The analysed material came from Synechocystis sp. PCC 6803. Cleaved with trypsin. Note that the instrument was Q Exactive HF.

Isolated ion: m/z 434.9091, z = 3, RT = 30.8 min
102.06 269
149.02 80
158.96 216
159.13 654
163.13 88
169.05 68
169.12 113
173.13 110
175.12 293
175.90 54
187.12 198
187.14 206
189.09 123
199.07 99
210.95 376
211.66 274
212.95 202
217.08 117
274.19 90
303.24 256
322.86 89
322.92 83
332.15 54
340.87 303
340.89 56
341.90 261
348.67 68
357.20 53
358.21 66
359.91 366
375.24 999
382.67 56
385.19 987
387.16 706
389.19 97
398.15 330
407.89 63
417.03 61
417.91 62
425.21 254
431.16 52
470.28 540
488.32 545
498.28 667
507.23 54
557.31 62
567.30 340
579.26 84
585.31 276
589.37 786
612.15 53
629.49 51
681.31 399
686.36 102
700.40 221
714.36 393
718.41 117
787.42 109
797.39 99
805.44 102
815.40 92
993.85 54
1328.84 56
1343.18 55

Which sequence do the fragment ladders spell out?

In neutral form, the 3+ precursor at m/z 434.9091 has a mass of 1301.705 Da.

y ions in order from the C-terminus, measured from water plus a proton (19.018):
y1 175.12: +156.10 = R
y2 274.19: +99.07 = V
y3 375.24: +101.05 = T
y4 488.32: +113.08 = L/I
y5 589.37: +101.05 = T
y6 718.41: +129.04 = E
y7 805.44: +87.03 = S
Last y ion to whole peptide (MH+): 497.27 = a gap (residues unknown)

In the b series, reading runs from the N-terminus and begins at a proton (1.007):
b 385.19: +384.18 = a gap (residues unknown)
b 498.28: +113.09 = L/I
b 585.31: +87.03 = S
b 714.36: +129.05 = E
b 815.40: +101.04 = T

These steps get as far as <gap 384.18>LSETLTVR, leaving the gaps open. L stands for leucine or isoleucine, which have the same mass.

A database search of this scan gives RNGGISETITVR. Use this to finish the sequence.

- RNGG: calculated 384.187, observed 384.18
Calculated mass 1301.705 Da; observed 1301.705 Da.

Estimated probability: 99%
Peak labels:
imm. E 102.06
y(1)+ 175.12
int. SE-CO 189.09
int. SE-H2O 199.07
int. SE 217.08
y(2)+ 274.19
b(7)-H2O++ 348.67
a(4)+ 357.20
y(3)-NH3+ 358.21
y(3)+ 375.24
b(4)+ 385.19
a(5)+ 470.28
y(4)+ 488.32
b(5)+ 498.28
a(6)+ 557.31
b(6)-H2O+ 567.30
b(6)+ 585.31
y(5)+ 589.37
a(7)+ 686.36
y(6)-H2O+ 700.40
b(7)+ 714.36
y(6)+ 718.41
y(7)-H2O+ 787.42
b(8)-H2O+ 797.39
y(7)+ 805.44
b(8)+ 815.40